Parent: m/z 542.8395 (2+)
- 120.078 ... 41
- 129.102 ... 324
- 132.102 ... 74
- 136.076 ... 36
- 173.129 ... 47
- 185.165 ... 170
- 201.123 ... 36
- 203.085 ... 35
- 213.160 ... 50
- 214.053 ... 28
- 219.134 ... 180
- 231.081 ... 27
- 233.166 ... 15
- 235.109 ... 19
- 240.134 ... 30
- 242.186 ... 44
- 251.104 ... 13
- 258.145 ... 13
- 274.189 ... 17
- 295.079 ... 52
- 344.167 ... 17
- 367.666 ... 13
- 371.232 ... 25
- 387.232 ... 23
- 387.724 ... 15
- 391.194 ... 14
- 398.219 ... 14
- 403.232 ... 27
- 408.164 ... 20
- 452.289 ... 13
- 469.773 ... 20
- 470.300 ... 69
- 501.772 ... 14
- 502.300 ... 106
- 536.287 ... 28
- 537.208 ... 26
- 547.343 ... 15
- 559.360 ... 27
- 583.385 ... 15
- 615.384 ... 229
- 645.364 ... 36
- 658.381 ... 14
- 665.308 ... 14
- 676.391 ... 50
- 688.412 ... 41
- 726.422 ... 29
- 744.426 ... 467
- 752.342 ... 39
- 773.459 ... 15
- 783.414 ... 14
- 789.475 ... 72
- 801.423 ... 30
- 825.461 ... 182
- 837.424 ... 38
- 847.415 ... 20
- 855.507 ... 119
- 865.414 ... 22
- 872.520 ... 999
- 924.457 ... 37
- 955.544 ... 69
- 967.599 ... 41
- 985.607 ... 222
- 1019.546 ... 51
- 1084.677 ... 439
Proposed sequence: VLKEIVERV
Est. probability: 0.99
PTMs: none | Mass error: -0.7 ppm | Share of listed intensity explained: 60%
Peak labels:
- 120.078 ... 41 <?>
- 129.102 ... 324 <?>
- 132.102 ... 74 <?>
- 136.076 ... 36 <?>
- 173.129 ... 47 <?>
- 185.165 ... 170 <a2>
- 201.123 ... 36 <?>
- 203.085 ... 35 <?>
- 213.160 ... 50 <b2>
- 214.053 ... 28 <?>
- 219.134 ... 180 <?>
- 231.081 ... 27 <?>
- 233.166 ... 15 <?>
- 235.109 ... 19 <?>
- 240.134 ... 30 <internal KE-H2O>
- 242.186 ... 44 <internal LK>
- 251.104 ... 13 <?>
- 258.145 ... 13 <internal KE>
- 274.189 ... 17 <y2>
- 295.079 ... 52 <?>
- 344.167 ... 17 <?>
- 367.666 ... 13 <?>
- 371.232 ... 25 <internal LKE>
- 387.232 ... 23 <?>
- 387.724 ... 15 <?>
- 391.194 ... 14 <?>
- 398.219 ... 14 <?>
- 403.232 ... 27 <y3>
- 408.164 ... 20 <?>
- 452.289 ... 13 <b4-H2O>
- 469.773 ... 20 <?>
- 470.300 ... 69 <b4>
- 501.772 ... 14 <?>
- 502.300 ... 106 <y4>
- 536.287 ... 28 <?>
- 537.208 ... 26 <?>
- 547.343 ... 15 <?>
- 559.360 ... 27 <?>
- 583.385 ... 15 <b5>
- 615.384 ... 229 <y5>
- 645.364 ... 36 <?>
- 658.381 ... 14 <?>
- 665.308 ... 14 <?>
- 676.391 ... 50 <?>
- 688.412 ... 41 <?>
- 726.422 ... 29 <y6-H2O>
- 744.426 ... 467 <y6>
- 752.342 ... 39 <?>
- 773.459 ... 15 <?>
- 783.414 ... 14 <?>
- 789.475 ... 72 <?>
- 801.423 ... 30 <?>
- 825.461 ... 182 <?>
- 837.424 ... 38 <?>
- 847.415 ... 20 <?>
- 855.507 ... 119 <?>
- 865.414 ... 22 <?>
- 872.520 ... 999 <y7>
- 924.457 ... 37 <?>
- 955.544 ... 69 <?>
- 967.599 ... 41 <b8>
- 985.607 ... 222 <y8>
- 1019.546 ... 51 <?>
- 1084.677 ... 439 <prec>

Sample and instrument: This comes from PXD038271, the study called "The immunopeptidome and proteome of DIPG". Organism: Homo sapiens. Sample details: strain: SU-DIPG35; material: cultured cells; health: diffuse intrinsic pontine glioma; medium: tumor stem medium; extract: HLA-A2 peptide pull-down (BB7.2); method: Q Exactive Plus, nanoLC-MS/MS DDA. A protease was not used on the sample before the peptides were measured.